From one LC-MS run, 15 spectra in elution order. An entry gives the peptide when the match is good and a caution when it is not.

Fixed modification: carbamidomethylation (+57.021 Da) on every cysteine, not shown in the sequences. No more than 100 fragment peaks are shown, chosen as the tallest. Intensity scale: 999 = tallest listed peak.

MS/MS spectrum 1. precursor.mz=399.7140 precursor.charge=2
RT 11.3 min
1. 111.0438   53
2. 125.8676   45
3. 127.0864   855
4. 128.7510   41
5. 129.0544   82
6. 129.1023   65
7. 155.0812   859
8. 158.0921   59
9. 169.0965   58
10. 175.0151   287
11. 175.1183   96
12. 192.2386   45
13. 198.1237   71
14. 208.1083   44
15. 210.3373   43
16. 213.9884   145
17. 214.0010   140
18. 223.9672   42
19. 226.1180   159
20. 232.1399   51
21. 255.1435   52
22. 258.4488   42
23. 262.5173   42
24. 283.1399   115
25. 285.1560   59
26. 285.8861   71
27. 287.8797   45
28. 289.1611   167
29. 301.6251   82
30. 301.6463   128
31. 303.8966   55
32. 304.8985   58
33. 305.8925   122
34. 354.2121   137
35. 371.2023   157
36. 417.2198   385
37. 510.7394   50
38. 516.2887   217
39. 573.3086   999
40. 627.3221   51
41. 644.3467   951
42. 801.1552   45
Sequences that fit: {"GPAGVQGGR": "99%"}
Modified residues: none
Elemental formula: C32H55N13O11
Calculated mass: 797.4144 Da
Matched peaks: {"175.12": "y1", "232.14": "y2", "289.16": "y3", "417.22": "y4", "516.29": "y5", "573.31": "y6", "644.35": "y7", "371.20": "y8²⁺", "155.08": "b2", "226.12": "b3", "283.14": "b4", "158.09": "y1-NH3", "627.32": "y7-NH3", "208.11": "b3-H2O", "127.09": "a2", "198.12": "a3", "255.14": "a4", "169.10": "internal-PA", "285.16": "internal-GVQ"}

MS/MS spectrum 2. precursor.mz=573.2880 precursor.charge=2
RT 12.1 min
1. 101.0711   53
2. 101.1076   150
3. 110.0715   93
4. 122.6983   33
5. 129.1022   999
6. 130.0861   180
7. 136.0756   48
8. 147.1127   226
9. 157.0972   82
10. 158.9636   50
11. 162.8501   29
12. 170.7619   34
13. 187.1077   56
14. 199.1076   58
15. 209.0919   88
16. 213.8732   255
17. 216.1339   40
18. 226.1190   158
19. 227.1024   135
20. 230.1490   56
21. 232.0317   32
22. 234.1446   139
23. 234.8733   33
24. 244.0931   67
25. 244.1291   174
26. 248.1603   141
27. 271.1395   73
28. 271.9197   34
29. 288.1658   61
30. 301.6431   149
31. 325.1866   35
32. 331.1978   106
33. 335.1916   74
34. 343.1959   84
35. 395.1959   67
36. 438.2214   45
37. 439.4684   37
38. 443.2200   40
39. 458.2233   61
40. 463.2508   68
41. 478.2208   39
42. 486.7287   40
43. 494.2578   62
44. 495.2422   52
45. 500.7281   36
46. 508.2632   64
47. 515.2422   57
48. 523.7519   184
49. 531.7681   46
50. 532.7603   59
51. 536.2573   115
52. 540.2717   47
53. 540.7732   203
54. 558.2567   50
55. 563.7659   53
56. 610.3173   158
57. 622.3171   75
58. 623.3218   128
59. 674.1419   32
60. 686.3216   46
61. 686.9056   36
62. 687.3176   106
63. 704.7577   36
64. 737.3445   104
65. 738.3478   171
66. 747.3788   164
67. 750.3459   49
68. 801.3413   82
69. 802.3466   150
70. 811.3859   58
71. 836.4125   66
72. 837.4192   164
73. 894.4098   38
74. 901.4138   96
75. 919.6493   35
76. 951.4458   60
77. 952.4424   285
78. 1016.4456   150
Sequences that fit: {"VGNQHFQTSK": "99%"}
Modified residues: none
Elemental formula: C49H76N16O16
Calculated mass: 1144.5625 Da
Matched peaks: {"147.11": "y1", "234.14": "y2", "335.19": "y3", "463.25": "y4", "610.32": "y5", "747.38": "y6", "438.22": "y7²⁺", "495.24": "y8²⁺", "523.75": "y9²⁺", "157.10": "b2", "271.14": "b3", "536.26": "b5", "811.39": "b7", "130.09": "y1-NH3", "216.13": "y2-H2O", "486.73": "y8-NH3²⁺", "515.24": "y9-NH3²⁺", "129.10": "a2", "508.26": "a5", "101.07": "imm Q", "101.11": "imm K", "110.07": "imm H"}

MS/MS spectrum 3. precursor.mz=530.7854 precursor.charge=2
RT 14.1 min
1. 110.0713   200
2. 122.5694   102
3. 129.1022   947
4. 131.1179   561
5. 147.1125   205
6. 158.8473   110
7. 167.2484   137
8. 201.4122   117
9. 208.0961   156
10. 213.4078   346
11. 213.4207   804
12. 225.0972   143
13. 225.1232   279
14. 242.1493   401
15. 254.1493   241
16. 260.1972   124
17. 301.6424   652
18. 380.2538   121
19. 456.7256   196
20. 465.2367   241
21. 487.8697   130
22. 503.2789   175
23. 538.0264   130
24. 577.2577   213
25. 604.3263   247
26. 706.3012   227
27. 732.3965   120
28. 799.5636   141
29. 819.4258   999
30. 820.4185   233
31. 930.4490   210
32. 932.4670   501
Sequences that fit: {"LQSQTENLK": "98%"}
Modified residues: none
Elemental formula: C44H77N13O17
Calculated mass: 1059.5560 Da
Matched peaks: {"147.11": "y1", "260.20": "y2", "503.28": "y4", "604.33": "y5", "732.40": "y6", "819.43": "y7", "242.15": "b2", "129.10": "y1-H2O", "930.45": "y8-NH3", "465.24": "y8-H2O²⁺", "225.12": "b2-NH3"}

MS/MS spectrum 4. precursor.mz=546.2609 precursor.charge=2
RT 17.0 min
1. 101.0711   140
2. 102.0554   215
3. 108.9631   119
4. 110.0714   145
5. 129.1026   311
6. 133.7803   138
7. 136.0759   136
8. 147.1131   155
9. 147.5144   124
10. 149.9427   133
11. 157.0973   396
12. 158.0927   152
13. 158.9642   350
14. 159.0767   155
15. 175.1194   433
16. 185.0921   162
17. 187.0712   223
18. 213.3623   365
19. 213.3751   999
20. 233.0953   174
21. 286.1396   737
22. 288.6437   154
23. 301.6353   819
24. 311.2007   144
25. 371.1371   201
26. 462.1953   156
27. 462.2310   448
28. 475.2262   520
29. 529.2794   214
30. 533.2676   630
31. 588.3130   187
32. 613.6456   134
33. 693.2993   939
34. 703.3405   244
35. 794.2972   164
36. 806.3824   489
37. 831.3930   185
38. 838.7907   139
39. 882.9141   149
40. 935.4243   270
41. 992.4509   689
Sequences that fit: {"VGELCAGTER": "99%"}
Modified residues: only the fixed ones
Elemental formula: C43H74N14O17S
Calculated mass: 1090.5077 Da
Organism: Xenopus laevis
Matched peaks: {"175.12": "y1", "462.23": "y4", "533.27": "y5", "693.30": "y6", "806.38": "y7", "935.42": "y8", "992.45": "y9", "157.10": "b2", "286.14": "b3", "158.09": "y1-NH3", "129.10": "a2", "159.08": "internal-GT", "187.07": "internal-GE", "102.06": "imm E"}

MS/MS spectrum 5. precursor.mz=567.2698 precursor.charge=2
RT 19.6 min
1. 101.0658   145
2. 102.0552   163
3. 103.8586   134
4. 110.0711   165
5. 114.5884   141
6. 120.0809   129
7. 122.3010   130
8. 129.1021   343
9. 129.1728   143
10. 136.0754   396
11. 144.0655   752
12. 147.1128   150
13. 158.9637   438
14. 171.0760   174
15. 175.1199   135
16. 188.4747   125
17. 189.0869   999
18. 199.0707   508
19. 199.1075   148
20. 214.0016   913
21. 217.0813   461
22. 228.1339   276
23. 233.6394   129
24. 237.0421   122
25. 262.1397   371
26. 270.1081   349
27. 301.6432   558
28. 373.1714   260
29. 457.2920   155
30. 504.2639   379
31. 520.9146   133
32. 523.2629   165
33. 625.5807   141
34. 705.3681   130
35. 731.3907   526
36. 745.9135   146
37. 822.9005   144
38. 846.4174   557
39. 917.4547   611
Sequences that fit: {"DTADVQLEDK": "95%"}
Modified residues: none
Elemental formula: C46H76N12O21
Calculated mass: 1132.5248 Da
Matched peaks: {"147.11": "y1", "262.14": "y2", "504.26": "y4", "731.39": "y6", "846.42": "y7", "917.45": "y8", "217.08": "b2", "129.10": "y1-H2O", "373.17": "y3-H2O", "199.07": "b2-H2O", "270.11": "b3-H2O", "189.09": "a2", "228.13": "internal-VQ", "102.06": "imm E"}

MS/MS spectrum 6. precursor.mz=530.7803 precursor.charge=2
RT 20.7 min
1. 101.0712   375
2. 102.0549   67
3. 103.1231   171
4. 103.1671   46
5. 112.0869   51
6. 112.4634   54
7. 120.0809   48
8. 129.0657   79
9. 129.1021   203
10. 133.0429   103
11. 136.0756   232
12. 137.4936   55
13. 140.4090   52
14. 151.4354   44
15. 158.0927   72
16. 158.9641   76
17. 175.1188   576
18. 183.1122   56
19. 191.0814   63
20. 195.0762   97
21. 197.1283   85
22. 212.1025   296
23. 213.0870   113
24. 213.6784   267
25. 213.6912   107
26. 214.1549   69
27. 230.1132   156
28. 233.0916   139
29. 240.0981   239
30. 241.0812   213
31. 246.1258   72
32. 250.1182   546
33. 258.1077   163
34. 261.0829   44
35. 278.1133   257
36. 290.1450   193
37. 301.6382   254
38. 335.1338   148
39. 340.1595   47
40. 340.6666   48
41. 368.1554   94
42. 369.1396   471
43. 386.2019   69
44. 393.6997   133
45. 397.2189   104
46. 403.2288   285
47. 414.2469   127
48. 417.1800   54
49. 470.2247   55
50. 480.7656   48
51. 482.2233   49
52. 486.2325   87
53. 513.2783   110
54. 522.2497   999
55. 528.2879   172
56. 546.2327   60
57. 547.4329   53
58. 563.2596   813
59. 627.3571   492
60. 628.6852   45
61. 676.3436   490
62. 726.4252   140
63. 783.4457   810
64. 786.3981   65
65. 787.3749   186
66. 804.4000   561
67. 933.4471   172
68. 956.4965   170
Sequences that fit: {"NYGVVNPAAR": "95%"}
Modified residues: none
Elemental formula: C46H73N15O14
Calculated mass: 1059.5461 Da
Matched peaks: {"175.12": "y1", "414.25": "y4", "528.29": "y5", "627.36": "y6", "726.43": "y7", "783.45": "y8", "278.11": "b2", "335.13": "b3", "158.09": "y1-NH3", "397.22": "y4-NH3", "417.18": "b4-NH3", "250.12": "a2", "112.09": "imm R-NH3", "136.08": "imm Y"}

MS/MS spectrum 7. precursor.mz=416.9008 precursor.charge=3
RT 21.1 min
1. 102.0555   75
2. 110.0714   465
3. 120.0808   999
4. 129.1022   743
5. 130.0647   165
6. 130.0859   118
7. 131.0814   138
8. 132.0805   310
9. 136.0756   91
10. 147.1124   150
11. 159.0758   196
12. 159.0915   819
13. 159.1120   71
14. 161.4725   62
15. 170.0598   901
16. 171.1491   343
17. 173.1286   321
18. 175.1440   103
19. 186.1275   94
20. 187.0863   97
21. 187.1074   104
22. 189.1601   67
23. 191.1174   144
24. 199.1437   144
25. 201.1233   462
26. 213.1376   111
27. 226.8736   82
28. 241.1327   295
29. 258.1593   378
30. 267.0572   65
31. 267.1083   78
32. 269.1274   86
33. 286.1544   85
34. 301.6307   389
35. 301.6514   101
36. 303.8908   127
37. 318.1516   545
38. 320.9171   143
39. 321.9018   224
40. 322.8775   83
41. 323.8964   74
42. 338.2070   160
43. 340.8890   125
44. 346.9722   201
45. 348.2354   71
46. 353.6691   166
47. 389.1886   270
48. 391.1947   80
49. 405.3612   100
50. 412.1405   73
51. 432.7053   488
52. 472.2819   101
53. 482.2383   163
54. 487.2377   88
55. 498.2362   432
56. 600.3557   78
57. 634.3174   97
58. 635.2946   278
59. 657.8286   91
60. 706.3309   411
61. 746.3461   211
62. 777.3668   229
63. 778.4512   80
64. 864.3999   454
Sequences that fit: unassigned

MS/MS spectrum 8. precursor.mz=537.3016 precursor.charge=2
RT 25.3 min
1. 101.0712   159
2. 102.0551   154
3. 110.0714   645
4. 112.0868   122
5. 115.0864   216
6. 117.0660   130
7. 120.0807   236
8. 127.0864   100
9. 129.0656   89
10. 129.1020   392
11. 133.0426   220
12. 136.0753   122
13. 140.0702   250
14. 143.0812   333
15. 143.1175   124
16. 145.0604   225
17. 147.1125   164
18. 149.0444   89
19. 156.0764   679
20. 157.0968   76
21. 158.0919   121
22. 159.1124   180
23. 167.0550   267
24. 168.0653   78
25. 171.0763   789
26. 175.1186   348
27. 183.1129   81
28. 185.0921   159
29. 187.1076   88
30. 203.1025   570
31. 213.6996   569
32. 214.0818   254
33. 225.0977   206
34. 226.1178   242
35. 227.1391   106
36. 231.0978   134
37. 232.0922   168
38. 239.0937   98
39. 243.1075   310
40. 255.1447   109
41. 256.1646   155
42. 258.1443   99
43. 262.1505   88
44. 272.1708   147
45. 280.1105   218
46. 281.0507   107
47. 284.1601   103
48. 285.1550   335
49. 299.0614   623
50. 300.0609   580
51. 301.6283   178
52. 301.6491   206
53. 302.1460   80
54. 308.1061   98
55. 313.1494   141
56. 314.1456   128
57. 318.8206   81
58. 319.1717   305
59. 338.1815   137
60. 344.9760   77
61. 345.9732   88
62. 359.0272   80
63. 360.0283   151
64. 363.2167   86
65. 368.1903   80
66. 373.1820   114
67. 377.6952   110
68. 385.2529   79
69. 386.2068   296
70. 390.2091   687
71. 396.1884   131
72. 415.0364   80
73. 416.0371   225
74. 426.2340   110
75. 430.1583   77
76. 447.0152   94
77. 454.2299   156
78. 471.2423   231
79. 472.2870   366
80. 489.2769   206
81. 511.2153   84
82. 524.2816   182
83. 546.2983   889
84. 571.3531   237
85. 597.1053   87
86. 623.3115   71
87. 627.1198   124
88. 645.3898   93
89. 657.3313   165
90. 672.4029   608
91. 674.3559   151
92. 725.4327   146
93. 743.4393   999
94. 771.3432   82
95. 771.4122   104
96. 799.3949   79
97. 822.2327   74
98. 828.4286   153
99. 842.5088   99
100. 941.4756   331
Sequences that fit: no confident match

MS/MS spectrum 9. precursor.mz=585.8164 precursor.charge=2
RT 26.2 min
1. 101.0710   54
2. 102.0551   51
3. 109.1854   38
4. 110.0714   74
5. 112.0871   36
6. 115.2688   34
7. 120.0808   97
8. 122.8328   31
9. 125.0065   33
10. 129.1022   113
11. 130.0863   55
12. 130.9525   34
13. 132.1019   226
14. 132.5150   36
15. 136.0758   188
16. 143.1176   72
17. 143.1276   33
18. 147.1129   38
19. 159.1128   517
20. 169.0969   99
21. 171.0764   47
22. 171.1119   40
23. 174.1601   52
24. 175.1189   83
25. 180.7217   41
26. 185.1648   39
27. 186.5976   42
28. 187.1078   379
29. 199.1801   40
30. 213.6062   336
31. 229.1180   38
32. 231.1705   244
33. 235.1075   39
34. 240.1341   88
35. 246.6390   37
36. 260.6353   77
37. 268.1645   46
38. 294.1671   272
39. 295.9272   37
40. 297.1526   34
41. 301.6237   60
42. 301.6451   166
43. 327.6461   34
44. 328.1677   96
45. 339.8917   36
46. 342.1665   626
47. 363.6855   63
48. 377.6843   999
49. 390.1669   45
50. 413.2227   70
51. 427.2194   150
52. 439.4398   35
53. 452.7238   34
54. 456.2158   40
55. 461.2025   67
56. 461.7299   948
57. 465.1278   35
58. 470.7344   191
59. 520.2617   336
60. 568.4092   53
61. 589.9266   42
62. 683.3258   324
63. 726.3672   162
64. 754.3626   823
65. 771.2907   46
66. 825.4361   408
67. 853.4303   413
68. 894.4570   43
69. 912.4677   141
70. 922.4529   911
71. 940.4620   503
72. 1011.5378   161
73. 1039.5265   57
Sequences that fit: no peptide assigned

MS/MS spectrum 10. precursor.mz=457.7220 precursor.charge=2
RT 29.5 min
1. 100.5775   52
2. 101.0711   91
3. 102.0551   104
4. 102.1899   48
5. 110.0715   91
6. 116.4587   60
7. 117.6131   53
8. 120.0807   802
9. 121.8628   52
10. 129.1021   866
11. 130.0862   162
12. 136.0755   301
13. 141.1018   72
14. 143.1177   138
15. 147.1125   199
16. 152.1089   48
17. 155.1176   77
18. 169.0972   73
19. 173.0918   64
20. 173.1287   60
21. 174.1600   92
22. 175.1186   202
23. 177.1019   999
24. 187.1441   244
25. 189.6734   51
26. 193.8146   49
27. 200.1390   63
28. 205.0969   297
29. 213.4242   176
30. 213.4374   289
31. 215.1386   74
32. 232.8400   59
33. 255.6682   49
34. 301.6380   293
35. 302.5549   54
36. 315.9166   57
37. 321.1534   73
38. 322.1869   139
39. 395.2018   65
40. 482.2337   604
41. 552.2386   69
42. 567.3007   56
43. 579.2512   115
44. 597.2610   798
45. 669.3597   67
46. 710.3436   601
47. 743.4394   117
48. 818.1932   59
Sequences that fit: {"GFLDSGYR": "90%"}
Modified residues: none
Elemental formula: C41H59N11O13
Calculated mass: 913.4294 Da
Organism: Xenopus laevis
Matched peaks: {"175.12": "y1", "395.20": "y3", "482.23": "y4", "597.26": "y5", "710.34": "y6", "205.10": "b2", "321.15": "y2-NH3", "579.25": "y5-H2O", "177.10": "a2", "120.08": "imm F", "136.08": "imm Y"}

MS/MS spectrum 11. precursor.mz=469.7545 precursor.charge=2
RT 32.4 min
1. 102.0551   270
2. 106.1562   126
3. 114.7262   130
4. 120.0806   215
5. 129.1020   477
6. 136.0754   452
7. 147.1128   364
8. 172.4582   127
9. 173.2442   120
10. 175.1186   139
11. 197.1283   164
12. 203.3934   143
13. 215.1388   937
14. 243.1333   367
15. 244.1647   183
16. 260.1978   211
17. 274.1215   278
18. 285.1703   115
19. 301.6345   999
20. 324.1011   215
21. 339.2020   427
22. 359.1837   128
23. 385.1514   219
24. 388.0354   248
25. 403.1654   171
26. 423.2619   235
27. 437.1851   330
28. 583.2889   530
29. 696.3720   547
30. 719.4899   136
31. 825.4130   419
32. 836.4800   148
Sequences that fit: {"LEICYLK": "95%"}
Modified residues: only the fixed ones
Elemental formula: C43H71N9O12S
Calculated mass: 937.4943 Da
Matched peaks: {"147.11": "y1", "260.20": "y2", "423.26": "y3", "583.29": "y4", "696.37": "y5", "825.41": "y6", "243.13": "b2", "129.10": "y1-H2O", "215.14": "a2", "274.12": "internal-IC", "324.10": "internal-CY", "385.15": "internal-EIC-H2O", "403.17": "internal-EIC", "437.19": "internal-ICY", "102.06": "imm E", "136.08": "imm Y"}

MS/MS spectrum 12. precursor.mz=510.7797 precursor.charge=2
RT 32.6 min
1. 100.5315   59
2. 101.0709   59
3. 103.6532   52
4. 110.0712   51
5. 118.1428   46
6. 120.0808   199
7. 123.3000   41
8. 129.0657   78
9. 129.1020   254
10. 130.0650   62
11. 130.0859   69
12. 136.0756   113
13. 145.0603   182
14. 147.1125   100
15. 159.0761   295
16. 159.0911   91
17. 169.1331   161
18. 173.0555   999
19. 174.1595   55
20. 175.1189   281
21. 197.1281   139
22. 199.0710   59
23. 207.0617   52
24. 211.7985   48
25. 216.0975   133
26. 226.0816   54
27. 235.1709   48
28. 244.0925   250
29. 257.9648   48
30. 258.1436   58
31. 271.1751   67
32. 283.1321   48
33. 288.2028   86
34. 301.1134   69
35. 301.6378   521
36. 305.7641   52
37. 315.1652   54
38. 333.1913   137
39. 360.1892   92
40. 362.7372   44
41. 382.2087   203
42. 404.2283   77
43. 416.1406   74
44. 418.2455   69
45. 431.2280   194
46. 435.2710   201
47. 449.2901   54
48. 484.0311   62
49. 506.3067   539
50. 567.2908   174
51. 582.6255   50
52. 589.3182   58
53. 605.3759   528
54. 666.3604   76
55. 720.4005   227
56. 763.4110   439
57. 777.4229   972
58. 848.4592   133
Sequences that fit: {"TGVPVYAWK": "98%"}
Modified residues: none
Elemental formula: C50H73N11O12
Calculated mass: 1019.5440 Da
Matched peaks: {"147.11": "y1", "333.19": "y2", "404.23": "y3", "567.29": "y4", "666.36": "y5", "763.41": "y6", "382.21": "y6²⁺", "159.08": "b2", "258.14": "b3", "129.10": "y1-H2O", "130.09": "y1-NH3", "136.08": "imm Y", "159.09": "imm W"}

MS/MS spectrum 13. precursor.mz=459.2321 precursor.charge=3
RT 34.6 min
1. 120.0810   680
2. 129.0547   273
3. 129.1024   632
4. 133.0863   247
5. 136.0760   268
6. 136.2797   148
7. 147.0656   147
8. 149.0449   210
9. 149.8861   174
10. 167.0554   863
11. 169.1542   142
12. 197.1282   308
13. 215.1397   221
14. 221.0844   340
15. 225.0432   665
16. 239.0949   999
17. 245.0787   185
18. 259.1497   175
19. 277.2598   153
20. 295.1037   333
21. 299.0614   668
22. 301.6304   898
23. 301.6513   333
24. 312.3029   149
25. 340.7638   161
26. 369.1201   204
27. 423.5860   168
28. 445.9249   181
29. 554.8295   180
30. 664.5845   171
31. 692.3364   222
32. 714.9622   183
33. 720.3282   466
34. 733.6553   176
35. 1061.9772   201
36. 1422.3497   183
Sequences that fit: unidentified

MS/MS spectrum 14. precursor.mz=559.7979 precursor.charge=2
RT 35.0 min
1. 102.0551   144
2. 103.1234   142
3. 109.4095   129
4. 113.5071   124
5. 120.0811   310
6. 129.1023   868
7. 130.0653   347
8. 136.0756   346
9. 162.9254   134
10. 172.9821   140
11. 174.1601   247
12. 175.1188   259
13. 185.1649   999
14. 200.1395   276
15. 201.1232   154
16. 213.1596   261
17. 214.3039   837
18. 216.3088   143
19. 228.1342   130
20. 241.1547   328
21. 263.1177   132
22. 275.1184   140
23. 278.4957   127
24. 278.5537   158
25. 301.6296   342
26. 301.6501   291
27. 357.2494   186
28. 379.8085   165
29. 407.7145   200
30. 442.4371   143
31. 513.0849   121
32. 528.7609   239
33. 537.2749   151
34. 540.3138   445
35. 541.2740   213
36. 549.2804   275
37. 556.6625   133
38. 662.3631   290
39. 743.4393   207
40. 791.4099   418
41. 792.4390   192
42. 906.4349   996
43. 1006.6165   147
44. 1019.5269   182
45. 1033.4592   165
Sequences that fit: {"VLDELTLCR": "75%", "VLDEITLCR": "20%"}
Matched peaks (first sequence): {"175.12": "y1", "549.28": "y4", "662.36": "y5", "791.41": "y6", "906.43": "y7", "1019.53": "y8", "213.16": "b2", "185.16": "a2", "102.06": "imm E"}

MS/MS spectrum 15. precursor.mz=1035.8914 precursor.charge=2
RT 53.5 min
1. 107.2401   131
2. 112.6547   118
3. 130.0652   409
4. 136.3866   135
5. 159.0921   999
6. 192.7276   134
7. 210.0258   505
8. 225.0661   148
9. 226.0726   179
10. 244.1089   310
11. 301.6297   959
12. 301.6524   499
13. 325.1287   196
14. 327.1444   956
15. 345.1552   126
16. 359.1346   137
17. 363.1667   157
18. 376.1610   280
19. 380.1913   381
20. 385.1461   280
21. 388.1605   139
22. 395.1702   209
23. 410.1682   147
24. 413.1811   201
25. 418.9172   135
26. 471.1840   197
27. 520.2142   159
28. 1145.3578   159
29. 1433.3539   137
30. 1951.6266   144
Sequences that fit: no peptide assigned

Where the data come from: Sample from Xenopus laevis. Experimental condition: material: calvaria bone (frontoparietal); time: stage NF60 (metamorphic tadpole). Digestion enzyme: trypsin. How were the spectra acquired? On Q Exactive HF-X, using HCD.